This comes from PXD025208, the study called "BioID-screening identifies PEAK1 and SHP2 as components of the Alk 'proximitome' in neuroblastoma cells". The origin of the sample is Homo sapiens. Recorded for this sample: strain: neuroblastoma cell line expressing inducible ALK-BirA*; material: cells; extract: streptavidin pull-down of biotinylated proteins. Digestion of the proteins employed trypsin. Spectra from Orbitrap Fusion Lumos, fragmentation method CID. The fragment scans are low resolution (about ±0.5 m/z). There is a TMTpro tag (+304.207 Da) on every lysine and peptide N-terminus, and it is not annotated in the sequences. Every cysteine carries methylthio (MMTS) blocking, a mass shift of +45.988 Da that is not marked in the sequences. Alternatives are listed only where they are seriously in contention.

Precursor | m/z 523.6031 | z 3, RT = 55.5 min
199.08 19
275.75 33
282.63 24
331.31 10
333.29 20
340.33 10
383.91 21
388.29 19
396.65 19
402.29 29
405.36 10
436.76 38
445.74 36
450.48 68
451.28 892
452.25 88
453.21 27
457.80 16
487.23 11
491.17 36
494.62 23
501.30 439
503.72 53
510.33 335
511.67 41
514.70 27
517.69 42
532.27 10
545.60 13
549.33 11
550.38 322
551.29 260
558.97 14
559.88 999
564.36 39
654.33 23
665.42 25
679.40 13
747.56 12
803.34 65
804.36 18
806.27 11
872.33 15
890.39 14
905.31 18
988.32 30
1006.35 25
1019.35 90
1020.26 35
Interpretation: DAYCSEVK, probability 0.99
Modifications: only the fixed ones
Formula: C55[13C]14H111N11[15N]4O21S2
Theoretical neutral mass: 1567.7871 Da
Matched intensity: 80%
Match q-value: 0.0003
From protein: Microtubule-associated protein 1B (MAP1B, P46821)
Protein positions: 1225-1232
Measured neutral mass: 1567.787 Da
Fragment annotation:
b7++ 559.88
y1 451.28
b6-H2O++ 501.30
b6++ 510.33
y2 550.38
b6 1019.35
y1 isotope 452.25
b4 803.34
parent-H2O+++ 517.69
b5-H2O++ 436.76
b2 491.17
b5++ 445.74
b6 isotope 1020.26
y2++ 275.75
b4++ 402.29
b3 654.33
y4++ 383.91
b4 isotope 804.36